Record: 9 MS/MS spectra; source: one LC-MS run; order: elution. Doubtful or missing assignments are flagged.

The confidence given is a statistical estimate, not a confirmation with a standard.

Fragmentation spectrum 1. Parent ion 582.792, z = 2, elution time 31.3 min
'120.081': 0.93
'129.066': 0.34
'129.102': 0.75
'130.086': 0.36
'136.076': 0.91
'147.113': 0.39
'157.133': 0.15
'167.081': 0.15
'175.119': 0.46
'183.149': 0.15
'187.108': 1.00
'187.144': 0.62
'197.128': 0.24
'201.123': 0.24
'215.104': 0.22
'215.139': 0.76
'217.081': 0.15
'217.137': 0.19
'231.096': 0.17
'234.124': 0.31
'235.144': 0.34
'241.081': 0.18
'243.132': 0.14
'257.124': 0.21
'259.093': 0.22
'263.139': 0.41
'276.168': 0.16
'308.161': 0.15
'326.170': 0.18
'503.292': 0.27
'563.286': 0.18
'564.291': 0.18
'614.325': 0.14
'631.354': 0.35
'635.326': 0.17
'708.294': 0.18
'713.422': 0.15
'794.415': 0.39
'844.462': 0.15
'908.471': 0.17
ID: GAQMLQM(ox)LEK
Conf.: 0.15
Close rivals: GAQM(ox)LQMLEK 0.15
The peaks do not settle the modification site.
Observed mass: 1163.569 Da
Fragment ions under the best match: {"y1": 147.113, "y7": 908.471, "b2": 129.066, "b3": 257.124, "y1-H2O": 129.102, "y1-NH3": 130.086, "y6-CH4SO": 713.422, "y7-CH4SO": 844.462}

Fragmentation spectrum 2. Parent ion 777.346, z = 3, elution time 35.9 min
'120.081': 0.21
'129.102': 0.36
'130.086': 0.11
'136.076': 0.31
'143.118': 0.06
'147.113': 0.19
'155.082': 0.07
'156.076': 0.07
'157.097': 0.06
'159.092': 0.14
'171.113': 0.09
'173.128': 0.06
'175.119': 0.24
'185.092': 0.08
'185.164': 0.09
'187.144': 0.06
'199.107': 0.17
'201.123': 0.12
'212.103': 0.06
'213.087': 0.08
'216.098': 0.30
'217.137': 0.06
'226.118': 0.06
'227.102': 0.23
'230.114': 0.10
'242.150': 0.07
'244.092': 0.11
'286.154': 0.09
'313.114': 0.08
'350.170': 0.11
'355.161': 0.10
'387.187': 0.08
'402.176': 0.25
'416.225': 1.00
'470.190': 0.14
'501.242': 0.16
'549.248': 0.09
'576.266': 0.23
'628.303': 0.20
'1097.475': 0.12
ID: TNN(deam)GFVQNEDIPEQDPDPGSR
Conf.: 0.50
Close rivals: TNNGFVQN(deam)EDIPEQDPDPGSR 0.15
Observed mass: 2329.016 Da
Fragment ions under the best match: {"y1": 175.119, "y4": 416.225, "y6": 628.303, "y10": 1097.475, "y10(2+)": 549.248, "b2": 216.098, "b3-H2O": 313.114, "int. PEQ": 355.161, "int. PEQD": 470.190, "imm(F)": 120.081}

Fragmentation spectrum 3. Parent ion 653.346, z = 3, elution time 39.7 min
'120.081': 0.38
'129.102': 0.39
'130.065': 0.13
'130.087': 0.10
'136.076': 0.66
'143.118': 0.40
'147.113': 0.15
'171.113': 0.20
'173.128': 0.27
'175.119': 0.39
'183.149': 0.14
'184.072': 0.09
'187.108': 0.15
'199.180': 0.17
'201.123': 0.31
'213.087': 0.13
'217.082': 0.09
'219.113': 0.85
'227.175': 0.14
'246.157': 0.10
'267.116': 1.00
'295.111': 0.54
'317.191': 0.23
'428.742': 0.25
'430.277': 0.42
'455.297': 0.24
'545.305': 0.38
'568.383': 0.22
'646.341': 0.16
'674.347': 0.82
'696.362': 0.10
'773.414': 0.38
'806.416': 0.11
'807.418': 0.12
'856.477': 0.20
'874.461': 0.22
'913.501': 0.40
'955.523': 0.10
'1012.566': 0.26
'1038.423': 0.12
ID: KGVGIISEGNETVEDIAAR
Conf.: 0.99
Close rivals: none
Modifications: none; Calculated mass: 1957.0116 Da; Backbone bonds with an ion: 11 of 18; Observed mass: 1957.016 Da; Peptide ends: one end was not made by the enzyme
Fragment ions: {"y1": 175.119, "y2": 246.157, "y3": 317.191, "y4": 430.277, "y5": 545.305, "y6": 674.347, "y7": 773.414, "y8": 874.461, "b5": 455.297, "b6": 568.383, "b10": 955.523}

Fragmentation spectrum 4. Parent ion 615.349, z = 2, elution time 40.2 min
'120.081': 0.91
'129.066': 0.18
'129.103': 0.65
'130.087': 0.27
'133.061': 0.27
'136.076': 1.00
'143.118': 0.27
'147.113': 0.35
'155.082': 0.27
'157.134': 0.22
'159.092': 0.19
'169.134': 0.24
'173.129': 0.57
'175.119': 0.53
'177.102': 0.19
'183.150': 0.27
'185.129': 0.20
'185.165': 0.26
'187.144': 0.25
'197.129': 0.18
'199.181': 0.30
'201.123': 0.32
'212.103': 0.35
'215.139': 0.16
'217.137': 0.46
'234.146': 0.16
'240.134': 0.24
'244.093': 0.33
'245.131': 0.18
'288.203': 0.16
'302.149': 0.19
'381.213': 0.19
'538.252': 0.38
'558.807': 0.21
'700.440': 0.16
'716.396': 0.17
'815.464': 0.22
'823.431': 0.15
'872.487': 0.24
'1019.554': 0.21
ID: LPGFVEQAGALK
Conf.: 0.90
Close rivals: none
Modifications: none; Calculated mass: 1228.6816 Da; Backbone bonds with an ion: 5 of 11; Taxon: Mus musculus; Observed mass: 1228.683 Da; Peptide ends: one end was not made by the enzyme
Fragment ions: {"y1": 147.113, "y7": 716.396, "y8": 815.464, "y10": 1019.554, "y11(2+)": 558.807, "y1-H2O": 129.103, "y1-NH3": 130.087, "a2": 183.150, "int. PGF": 302.149, "imm(F)": 120.081}

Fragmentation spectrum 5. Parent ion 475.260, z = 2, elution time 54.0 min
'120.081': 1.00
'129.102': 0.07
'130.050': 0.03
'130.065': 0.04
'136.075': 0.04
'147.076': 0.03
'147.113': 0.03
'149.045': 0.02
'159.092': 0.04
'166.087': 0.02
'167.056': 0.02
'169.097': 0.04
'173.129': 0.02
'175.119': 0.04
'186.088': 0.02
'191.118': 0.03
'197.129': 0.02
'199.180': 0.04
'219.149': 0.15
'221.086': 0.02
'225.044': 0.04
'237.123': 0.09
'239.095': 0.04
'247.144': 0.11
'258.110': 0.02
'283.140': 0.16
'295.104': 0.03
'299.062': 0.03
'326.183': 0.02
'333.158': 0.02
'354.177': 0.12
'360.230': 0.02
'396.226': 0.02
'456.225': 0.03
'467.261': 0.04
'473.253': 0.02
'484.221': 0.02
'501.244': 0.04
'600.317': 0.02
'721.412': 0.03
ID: no reliable match
Observed mass: 948.505 Da

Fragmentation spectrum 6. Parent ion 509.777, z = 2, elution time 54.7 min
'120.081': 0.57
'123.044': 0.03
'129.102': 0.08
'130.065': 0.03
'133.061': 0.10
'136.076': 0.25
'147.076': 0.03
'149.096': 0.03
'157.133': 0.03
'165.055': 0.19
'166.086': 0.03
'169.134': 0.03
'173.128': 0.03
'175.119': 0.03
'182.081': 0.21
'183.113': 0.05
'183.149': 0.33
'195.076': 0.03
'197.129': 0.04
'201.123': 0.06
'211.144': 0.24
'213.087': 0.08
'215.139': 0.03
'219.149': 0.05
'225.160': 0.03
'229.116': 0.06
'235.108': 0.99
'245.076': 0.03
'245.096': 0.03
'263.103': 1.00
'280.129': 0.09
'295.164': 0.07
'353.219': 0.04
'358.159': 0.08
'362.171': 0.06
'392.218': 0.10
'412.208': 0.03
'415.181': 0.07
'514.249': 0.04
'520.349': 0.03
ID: LDELGVPLY
Conf.: 0.70
Close rivals: none
Observed mass: 1017.539 Da
Fragment ions: {"y1": 182.081, "y2": 295.164, "y3": 392.218, "b2": 229.116, "b3": 358.159, "a2": 201.123, "imm(Y)": 136.076}

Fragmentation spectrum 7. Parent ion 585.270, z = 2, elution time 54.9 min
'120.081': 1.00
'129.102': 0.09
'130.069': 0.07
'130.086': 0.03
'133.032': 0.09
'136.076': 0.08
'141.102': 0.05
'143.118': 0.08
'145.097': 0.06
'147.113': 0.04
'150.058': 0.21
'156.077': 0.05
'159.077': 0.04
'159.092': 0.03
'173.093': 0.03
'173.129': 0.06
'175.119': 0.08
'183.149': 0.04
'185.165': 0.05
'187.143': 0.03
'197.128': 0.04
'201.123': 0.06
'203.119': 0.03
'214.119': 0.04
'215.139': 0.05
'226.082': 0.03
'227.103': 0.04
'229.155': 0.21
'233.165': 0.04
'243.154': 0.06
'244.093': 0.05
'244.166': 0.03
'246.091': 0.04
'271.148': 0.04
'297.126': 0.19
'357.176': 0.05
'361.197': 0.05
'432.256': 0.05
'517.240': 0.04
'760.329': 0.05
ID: TAMNVNEIFM
Conf.: 0.99
Close rivals: none
Modifications: none; Calculated mass: 1168.5257 Da; Backbone bonds with an ion: 5 of 9; Taxon: Mus musculus; Observed mass: 1168.525 Da; Peptide ends: one end was not made by the enzyme
Fragment ions: {"y1": 150.058, "y2": 297.126, "b2": 173.093, "b5": 517.240, "b7": 760.329, "a2": 145.097, "int. NV": 214.119, "int. NE-H2O": 226.082, "int. NE": 244.093, "int. MN": 246.091, "int. NEI": 357.176, "imm(F)": 120.081}

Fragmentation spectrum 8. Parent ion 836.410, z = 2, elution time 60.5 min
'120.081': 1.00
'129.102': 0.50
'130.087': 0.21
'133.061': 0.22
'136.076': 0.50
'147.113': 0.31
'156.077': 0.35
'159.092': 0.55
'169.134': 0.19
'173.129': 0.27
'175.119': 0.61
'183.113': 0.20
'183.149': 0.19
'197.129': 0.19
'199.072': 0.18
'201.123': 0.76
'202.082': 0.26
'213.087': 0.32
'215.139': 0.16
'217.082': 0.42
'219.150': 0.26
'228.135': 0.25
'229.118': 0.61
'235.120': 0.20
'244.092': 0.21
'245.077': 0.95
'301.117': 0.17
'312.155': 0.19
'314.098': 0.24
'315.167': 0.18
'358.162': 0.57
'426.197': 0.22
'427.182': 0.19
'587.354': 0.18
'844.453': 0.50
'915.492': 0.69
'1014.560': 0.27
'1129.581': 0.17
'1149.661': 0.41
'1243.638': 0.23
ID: DELANDVAGAEALLDR
Conf.: 0.99
Close rivals: none
Modifications: none; Calculated mass: 1670.8111 Da; Backbone bonds with an ion: 9 of 15; Taxon: Mus musculus; Observed mass: 1670.805 Da; Peptide ends: one end was not made by the enzyme
Fragment ions: {"y1": 175.119, "y5": 587.354, "y8": 844.453, "y9": 915.492, "y10": 1014.560, "y11": 1129.581, "y12": 1243.638, "b2": 245.077, "b3": 358.162, "a2": 217.082, "int. VAG": 228.135, "int. AND": 301.117}

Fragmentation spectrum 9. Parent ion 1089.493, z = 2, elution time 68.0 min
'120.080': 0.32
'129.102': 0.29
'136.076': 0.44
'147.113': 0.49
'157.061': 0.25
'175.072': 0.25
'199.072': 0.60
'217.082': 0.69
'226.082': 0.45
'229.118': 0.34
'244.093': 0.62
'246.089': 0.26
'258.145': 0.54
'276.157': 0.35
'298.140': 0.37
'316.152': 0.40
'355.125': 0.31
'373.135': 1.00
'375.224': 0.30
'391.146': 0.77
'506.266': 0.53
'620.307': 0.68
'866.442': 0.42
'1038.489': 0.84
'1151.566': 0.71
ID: SSSEVGYDAMLGDFVNMVEK
Conf.: 0.99
Close rivals: none
Modifications: none; Calculated mass: 2176.9657 Da; Backbone bonds with an ion: 10 of 19; Taxon: Mus musculus; Observed mass: 2176.971 Da; Peptide ends: one end was not made by the enzyme
Fragment ions: {"y1": 147.113, "y2": 276.157, "y3": 375.224, "y4": 506.266, "y5": 620.307, "y7": 866.442, "y9": 1038.489, "y10": 1151.566, "b2": 175.072, "b4": 391.146, "y1-H2O": 129.102, "y2-H2O": 258.145, "b2-H2O": 157.061, "b3-H2O": 244.093, "b4-H2O": 373.135, "int. SE-H2O": 199.072, "int. SE": 217.082, "int. EV": 229.118, "int. NM": 246.089, "int. SEV-H2O": 298.140, "int. SEV": 316.152, "imm(F)": 120.080, "imm(Y)": 136.076}

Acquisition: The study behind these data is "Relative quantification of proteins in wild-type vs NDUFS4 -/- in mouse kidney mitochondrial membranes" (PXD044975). Organism of origin: Mus musculus. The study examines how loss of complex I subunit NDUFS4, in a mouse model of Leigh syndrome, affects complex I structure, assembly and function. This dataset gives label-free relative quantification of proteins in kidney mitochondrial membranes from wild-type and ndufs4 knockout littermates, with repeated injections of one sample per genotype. Sample details: material: kidney mitochondrial membranes; genotype: wild type; health: healthy; time: age 4-5 weeks. The peptides result from digestion with trypsin. Recorded with HCD fragmentation (instrument: Q Exactive HF).